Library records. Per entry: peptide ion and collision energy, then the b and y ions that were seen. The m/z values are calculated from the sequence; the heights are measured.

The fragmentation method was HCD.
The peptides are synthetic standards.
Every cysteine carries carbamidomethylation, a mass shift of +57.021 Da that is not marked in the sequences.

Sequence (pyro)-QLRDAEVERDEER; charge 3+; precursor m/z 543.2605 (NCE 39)
175.119[74%] <y1+>
225.123[13%] <b2+>
248.629[2%] <b4++>
304.162[79%] <y2+>
348.669[3%] <b6++>
352.670[30%] <y5++>
381.224[10%] <b3+>
417.191[8%] <y6++>
433.204[37%] <y3+>
466.725[51%] <y7++>
496.251[43%] <b4+>
531.247[16%] <y8++>
540.775[11%] <b9++>
548.231[41%] <y4+>
566.765[68%] <y9++>
567.289[73%] <b5+>
598.289[53%] <b10++>
624.279[57%] <y10++>
662.810[36%] <b11++>
696.331[100%] <b6+>
727.331[22%] <b12++>
795.400[20%] <b7+>
924.442[13%] <b8+>

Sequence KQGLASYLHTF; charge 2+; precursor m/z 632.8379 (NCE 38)
166.086[30%] <y1+>
257.161[32%] <b2+>
267.134[54%] <y2+>
314.182[8%] <b3+>
404.193[100%] <y3+>
427.266[8%] <b4+>
498.303[11%] <b5+>
499.775[14%] <b9++>
517.277[14%] <y4+>
550.298[14%] <b10++>
585.336[8%] <b6+>
680.340[5%] <y5+>
748.399[30%] <b7+>
767.372[11%] <y6+>
838.409[8%] <y7+>
861.483[57%] <b8+>
951.493[3%] <y8+>
998.542[5%] <b9+>
1008.515[14%] <y9+>

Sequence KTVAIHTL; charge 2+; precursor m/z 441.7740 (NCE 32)
132.102[10%] <y1+>
230.150[15%] <b2+>
233.150[56%] <y2+>
325.703[44%] <b6++>
329.218[4%] <b3+>
370.208[100%] <y3+>
376.227[25%] <b7++>
400.255[8%] <b4+>
483.293[15%] <y4+>
513.340[44%] <b5+>
554.330[31%] <y5+>
650.398[25%] <b6+>
653.398[42%] <y6+>
754.446[48%] <y7+>

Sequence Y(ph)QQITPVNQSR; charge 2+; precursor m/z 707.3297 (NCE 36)
175.119[6%] <y1+>
262.151[5%] <y2+>
350.690[4%] <y6++>
372.096[48%] <b2+>
390.210[4%] <y3+>
500.154[27%] <b3+>
504.252[12%] <y4+>
603.321[3%] <y5+>
613.238[3%] <b4+>
700.374[100%] <y6+>
714.286[1%] <b5+>
801.421[69%] <y7+>
914.505[33%] <y8+>
1042.564[26%] <y9+>

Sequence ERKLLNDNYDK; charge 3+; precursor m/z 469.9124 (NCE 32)
147.113[100%] <y1+>
262.140[71%] <y2+>
264.169[19%] <b4++>
286.151[18%] <b2+>
320.711[17%] <b5++>
377.732[14%] <b6++>
414.246[51%] <b3+>
425.203[54%] <y3+>
435.246[39%] <b7++>
492.267[25%] <b8++>
527.330[62%] <b4+>
539.246[68%] <y4+>
573.799[15%] <b9++>
631.312[53%] <b10++>
640.414[42%] <b5+>
654.273[83%] <y5+>
754.457[16%] <b6+>
768.316[85%] <y6+>
869.484[16%] <b7+>
881.400[13%] <y7+>
983.527[13%] <b8+>

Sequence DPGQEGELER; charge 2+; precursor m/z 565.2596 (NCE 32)
175.119[21%] <y1+>
213.087[31%] <b2+>
270.108[21%] <b3+>
304.162[10%] <y2+>
398.167[20%] <b4+>
417.246[23%] <y3+>
430.709[1%] <y7++>
507.746[50%] <y9++>
527.210[8%] <b5+>
546.288[8%] <y4+>
603.310[94%] <y5+>
732.352[100%] <y6+>
860.411[36%] <y7+>
917.432[98%] <y8+>
1014.485[1%] <y9+>

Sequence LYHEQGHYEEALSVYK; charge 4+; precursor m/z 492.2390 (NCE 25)
147.113[5%] <y1+>
248.642[6%] <y4++>
277.155[1%] <b2+>
305.184[5%] <y5++>
310.176[25%] <y2+>
386.505[1%] <b9+++>
409.245[10%] <y3+>
414.214[3%] <b3+>
429.519[4%] <b10+++>
433.201[2%] <b7++>
453.198[1%] <b11+++>
496.277[67%] <y4+>
514.733[3%] <b8++>
519.904[2%] <b13+++>
543.256[1%] <b4+>
563.934[2%] <y14+++>
579.254[14%] <b9++>
609.361[11%] <y5+>
618.288[9%] <y15+++>
643.775[62%] <b10++>
679.294[100%] <b11++>
680.398[2%] <y6+>
735.836[5%] <b12++>
779.352[2%] <b13++>
865.395[2%] <b7+>

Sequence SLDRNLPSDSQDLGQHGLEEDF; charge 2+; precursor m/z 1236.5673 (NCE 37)
166.086[6%] <y1+>
201.123[7%] <b2+>
281.113[6%] <y2+>
472.251[15%] <b4+>
586.294[34%] <b5+>
664.807[11%] <b12++>
699.378[49%] <b6+>
796.431[5%] <b7+>
846.363[36%] <y7+>
882.419[5%] <b16++>
883.463[9%] <b8+>
910.930[33%] <b17++>
967.472[6%] <b18++>
998.490[100%] <b9+>
1031.443[9%] <y9+>
1031.993[10%] <b19++>
1085.522[7%] <b10+>
1213.581[9%] <b11+>
1328.608[84%] <b12+>
1441.692[9%] <b13+>
1498.713[14%] <b14+>
1626.772[27%] <b15+>

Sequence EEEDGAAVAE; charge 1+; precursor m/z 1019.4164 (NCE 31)
148.060[3%] <y1+>
219.098[26%] <y2+>
259.092[41%] <b2+>
388.135[24%] <b3+>
389.203[4%] <y4+>
503.162[14%] <b4+>
560.183[8%] <b5+>
631.221[51%] <b6+>
702.258[100%] <b7+>
801.326[29%] <b8+>
872.363[6%] <b9+>

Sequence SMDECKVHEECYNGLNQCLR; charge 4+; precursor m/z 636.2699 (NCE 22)
175.119[10%] <y1+>
219.080[3%] <b2+>
288.203[6%] <y2+>
288.650[4%] <y4++>
345.671[24%] <y5++>
402.213[3%] <y6++>
430.724[3%] <y7++>
448.234[22%] <y3+>
487.745[1%] <y8++>
561.546[12%] <b13+++>
576.292[28%] <y4+>
580.553[34%] <b14+++>
656.262[6%] <b16+++>
690.335[100%] <y5+>
698.949[6%] <b17+++>
703.263[10%] <b11++>
775.333[1%] <y18+++>
784.794[8%] <b12++>
803.419[3%] <y6+>
841.816[10%] <b13++>
860.441[5%] <y7+>
870.327[87%] <b14++>
926.869[16%] <b15++>
983.890[2%] <b16++>
1047.919[1%] <b17++>

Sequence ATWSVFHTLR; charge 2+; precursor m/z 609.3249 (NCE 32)
173.092[12%] <b2+>
175.119[21%] <y1+>
288.203[6%] <y2+>
337.193[4%] <y5++>
359.171[2%] <b3+>
386.727[7%] <y6++>
389.251[16%] <y3+>
430.243[15%] <y7++>
446.203[7%] <b4+>
523.283[43%] <y8++>
526.310[44%] <y4+>
573.806[12%] <y9++>
673.378[92%] <y5+>
772.446[42%] <y6+>
859.478[100%] <y7+>
1045.558[35%] <y8+>

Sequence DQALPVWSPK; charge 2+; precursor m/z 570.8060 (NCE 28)
147.113[1%] <y1+>
244.093[63%] <b2+>
244.166[6%] <y2+>
315.130[96%] <b3+>
331.198[9%] <y3+>
357.203[4%] <y6++>
428.214[9%] <b4+>
517.277[6%] <y4+>
616.345[2%] <y5+>
713.398[100%] <y6+>
826.482[17%] <y7+>
897.519[33%] <y8+>